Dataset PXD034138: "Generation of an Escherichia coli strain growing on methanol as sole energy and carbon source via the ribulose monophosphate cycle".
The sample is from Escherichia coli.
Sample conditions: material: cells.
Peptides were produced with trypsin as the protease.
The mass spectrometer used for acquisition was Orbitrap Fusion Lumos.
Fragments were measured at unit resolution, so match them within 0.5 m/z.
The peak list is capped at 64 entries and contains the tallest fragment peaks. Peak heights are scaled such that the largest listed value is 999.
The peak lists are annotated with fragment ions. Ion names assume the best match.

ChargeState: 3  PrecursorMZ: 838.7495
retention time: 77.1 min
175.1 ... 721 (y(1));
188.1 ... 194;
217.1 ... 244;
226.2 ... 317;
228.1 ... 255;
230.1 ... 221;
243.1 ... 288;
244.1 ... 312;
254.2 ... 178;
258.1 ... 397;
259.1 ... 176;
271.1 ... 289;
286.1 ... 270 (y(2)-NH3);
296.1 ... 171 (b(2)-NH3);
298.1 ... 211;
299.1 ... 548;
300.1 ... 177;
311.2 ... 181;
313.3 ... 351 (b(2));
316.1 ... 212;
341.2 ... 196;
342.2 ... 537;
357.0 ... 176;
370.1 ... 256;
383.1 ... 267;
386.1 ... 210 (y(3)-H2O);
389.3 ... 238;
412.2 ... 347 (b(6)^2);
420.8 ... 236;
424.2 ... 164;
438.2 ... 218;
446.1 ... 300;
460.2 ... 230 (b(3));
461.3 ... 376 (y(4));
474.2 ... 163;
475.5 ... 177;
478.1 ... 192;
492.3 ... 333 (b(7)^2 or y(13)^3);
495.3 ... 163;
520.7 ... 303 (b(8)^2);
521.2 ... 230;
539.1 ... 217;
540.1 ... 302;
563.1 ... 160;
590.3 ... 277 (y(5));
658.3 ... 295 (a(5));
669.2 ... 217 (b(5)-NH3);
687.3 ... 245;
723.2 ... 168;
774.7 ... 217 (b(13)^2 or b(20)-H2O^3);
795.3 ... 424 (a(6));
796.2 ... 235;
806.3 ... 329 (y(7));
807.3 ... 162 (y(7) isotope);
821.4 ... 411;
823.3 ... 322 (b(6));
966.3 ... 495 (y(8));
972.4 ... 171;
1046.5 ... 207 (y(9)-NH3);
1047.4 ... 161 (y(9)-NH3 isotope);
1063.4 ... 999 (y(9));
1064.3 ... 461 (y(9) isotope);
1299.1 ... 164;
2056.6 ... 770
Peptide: [+43.0058]-IRFPEHC[+57.0215]GIGIKPC[+57.0215]SEEGTKR - 0.85; else other - 0.15
PTMs: carbamylation on the N-terminus, carbamidomethylation on C7 and carbamidomethylation on C14; Calculated monoisotopic mass: 2513.2267 Da; Mass error: -0.0 ppm; Explained intensity: 43%; Backbone bonds with an ion: 10 of 20; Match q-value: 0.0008; Protein's organism: Escherichia coli; Stretches of unproven order: I1-R2, P4-H6, C7-G8, I9-K12, S15-E16, G18-K20